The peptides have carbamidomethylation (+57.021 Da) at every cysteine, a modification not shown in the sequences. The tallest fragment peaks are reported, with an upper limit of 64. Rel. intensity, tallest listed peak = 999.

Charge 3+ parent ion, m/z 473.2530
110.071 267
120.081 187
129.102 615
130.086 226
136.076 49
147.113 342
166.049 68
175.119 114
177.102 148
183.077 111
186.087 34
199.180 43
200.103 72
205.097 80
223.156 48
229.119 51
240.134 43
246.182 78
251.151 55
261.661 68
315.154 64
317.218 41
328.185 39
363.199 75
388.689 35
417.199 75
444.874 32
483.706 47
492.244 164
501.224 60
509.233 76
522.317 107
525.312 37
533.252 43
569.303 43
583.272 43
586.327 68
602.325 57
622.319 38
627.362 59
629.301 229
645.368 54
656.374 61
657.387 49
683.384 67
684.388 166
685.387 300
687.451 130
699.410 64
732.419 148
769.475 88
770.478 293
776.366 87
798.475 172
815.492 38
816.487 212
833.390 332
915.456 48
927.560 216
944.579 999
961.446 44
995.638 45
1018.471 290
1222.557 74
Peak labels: 147.113 y(1)+, 525.312 y(4)+, 363.199 y(6)++, 251.151 b(2)+, 509.233 b(4)+, 622.319 b(5)+, 129.102 y(1)-H2O+, 130.086 y(1)-NH3+, 223.156 a(2)+, 110.071 Imm-H
Top candidate: HIEEIAAEHQLK - favoured
Precursor neutral mass: 1416.737 Da

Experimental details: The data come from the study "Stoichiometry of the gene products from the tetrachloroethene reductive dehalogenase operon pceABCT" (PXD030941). The digesting enzyme was trypsin. Acquired on Orbitrap Exploris 480.